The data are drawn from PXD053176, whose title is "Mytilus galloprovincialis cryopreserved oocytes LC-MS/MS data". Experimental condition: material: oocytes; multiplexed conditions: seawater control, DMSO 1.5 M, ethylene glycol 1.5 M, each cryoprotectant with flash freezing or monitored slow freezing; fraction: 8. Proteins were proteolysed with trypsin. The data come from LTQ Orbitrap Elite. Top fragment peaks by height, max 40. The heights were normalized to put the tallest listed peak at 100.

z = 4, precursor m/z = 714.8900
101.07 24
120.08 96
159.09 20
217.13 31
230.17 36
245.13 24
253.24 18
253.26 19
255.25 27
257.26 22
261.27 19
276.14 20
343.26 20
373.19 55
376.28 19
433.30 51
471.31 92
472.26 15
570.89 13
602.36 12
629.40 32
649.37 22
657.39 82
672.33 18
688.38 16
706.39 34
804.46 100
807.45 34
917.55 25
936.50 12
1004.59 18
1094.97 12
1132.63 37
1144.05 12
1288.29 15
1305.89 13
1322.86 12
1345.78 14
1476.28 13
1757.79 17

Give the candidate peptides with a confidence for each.
1. (tmt)-IQWFLSQPFQVAEVFTGSEGK(tmt) (0.90)

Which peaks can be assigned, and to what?
  101.07 imm. Q
  120.08 imm. F
  159.09 imm. W
  217.13 int PF-CO
  230.17 cleaved tag
  245.13 int PF
  276.14 int FQ
  343.26 b1
  373.19 int QPF
  376.28 y1
  433.30 y2
  471.31 b2
  472.26 int PFQV
  629.40 a3
  649.37 y4
  657.39 b3
  672.33 int PFQVAE
  688.38 y5-H2O
  706.39 y5
  804.46 b4
  807.45 y6
  917.55 b5
  936.50 y7-H2O
  1132.63 b7

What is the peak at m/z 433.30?
m/z: 433.30 | Ion: y2 | Description: the last 2 residues (GK), charge 1+

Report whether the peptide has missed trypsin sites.
Count: 0.

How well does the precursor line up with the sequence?
m/z (calc) = 714.8889; error = +1.6 ppm.